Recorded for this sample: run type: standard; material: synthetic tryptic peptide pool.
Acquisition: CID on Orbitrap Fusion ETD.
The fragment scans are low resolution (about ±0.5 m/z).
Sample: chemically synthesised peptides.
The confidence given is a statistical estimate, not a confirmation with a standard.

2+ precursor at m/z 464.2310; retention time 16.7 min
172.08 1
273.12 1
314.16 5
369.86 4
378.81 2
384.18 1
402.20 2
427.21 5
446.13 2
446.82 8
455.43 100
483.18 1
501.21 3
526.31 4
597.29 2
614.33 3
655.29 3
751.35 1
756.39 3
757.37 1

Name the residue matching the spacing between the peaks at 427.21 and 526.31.
A difference of 99.10 is observed; it matches valine (V), residue mass 99.07.

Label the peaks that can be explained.
455.43 p-H2O^2; 314.16 y3; 427.21 y4; 526.31 y5; 369.86 y7-H2O^2; 614.33 b6; 756.39 y7; 655.29 y6; 501.21 b5; 402.20 b4; 597.29 b6-NH3; 172.08 b2; 751.35 b7; 483.18 b5-H2O; 273.12 b3; 384.18 b4-H2O; 757.37 y7 M+1

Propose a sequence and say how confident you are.
GNTEVIHTG, confident